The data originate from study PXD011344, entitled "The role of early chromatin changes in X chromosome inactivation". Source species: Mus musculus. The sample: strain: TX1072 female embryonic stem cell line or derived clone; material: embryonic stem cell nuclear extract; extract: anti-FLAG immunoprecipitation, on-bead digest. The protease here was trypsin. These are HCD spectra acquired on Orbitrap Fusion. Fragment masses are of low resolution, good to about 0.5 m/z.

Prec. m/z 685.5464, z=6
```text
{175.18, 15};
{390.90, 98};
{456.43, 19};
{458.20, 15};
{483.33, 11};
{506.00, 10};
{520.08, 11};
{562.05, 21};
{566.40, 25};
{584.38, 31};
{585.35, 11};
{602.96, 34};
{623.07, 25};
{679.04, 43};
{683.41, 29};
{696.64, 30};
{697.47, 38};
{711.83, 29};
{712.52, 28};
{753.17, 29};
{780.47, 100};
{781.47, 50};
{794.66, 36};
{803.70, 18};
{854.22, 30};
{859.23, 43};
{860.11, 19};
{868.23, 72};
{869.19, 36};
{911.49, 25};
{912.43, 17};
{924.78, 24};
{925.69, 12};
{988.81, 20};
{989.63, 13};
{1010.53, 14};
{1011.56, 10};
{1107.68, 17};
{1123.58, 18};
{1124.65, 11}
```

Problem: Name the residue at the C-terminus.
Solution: That is arginine (R).

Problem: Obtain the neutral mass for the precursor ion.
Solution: Using (m/z − 1.00728) × 6, the mass is 4107.235 Da.

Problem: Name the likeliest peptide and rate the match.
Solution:
1) NRLVTLPEAIHFLTEIQVLDVRENPSLVMPPKPADR | 99%

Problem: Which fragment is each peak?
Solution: y1 = 175.18; y4 = 458.20; y6 = 683.41; y7 = 780.47; y7 2+ = 390.90; y8 = 911.49; y8 2+ = 456.43; y9 = 1010.53; y9 2+ = 506.00; y10 = 1123.58; y15 2+ = 854.22; y18 3+ = 679.04; b4 = 483.33; b5 = 584.38; b6 = 697.47; b7 = 794.66; b10 = 1107.68; b11 2+ = 623.07; b12 2+ = 696.64; b13 2+ = 753.17; b14 2+ = 803.70; b15 2+ = 868.23; b16 2+ = 924.78; b17 2+ = 988.81; b5-H2O = 566.40; y19 3+ or y13 2+ = 711.83; b5 iso1 = 585.35; y7 iso1 = 781.47; y8 iso1 = 912.43; y9 iso1 = 1011.56; y10 iso1 = 1124.65

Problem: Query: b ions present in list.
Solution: b4, b5, b6, b7, b10, b11, b12, b13, b14, b15, b16 and b17.

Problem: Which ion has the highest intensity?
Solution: Assignment for m/z 780.47: y7, i.e. the last 7 residues (PPKPADR), charge 1+.